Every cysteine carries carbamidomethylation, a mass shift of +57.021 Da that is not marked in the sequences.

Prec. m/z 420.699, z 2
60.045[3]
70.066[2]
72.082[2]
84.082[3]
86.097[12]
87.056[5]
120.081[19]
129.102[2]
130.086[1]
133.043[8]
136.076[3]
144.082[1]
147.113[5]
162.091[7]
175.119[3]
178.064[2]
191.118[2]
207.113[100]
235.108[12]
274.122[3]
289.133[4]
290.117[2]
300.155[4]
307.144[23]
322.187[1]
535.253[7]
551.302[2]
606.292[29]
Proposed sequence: SFADICK
Reliability: good, 95%
Could also be: none close
PTMs: only the fixed ones; Elemental formula: C36H57N9O12S; Theoretical neutral mass: 839.3847 Da; Matched intensity: 89%; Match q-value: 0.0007
Peak assignments: a1 at 60.05 | immonium K-NH3 at 84.08 | immonium L/I at 86.10 | immonium F at 120.08 | y1-H2O at 129.10 | y1-NH3 at 130.09 | immonium C(cam) at 133.04 | y1 at 147.11 | a2 at 207.11 | b2 at 235.11 | int IC at 274.12 | y2-H2O at 289.13 | y2-NH3 at 290.12 | int ADI at 300.16 | y2 at 307.14 | y4 at 535.25 | y5 at 606.29

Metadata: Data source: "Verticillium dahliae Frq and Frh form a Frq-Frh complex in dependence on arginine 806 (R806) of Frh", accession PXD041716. Source organism: Verticillium dahliae JR2. Sample conditions: strain: JR2; material: mycelium; medium: simulated xylem medium; time: 2 days; extract: GFP pull-down eluate. The protease here was trypsin. Data acquired on Q Exactive HF. The peak lists were processed by MaxQuant, which moves fragments of known charge to their 1+ m/z.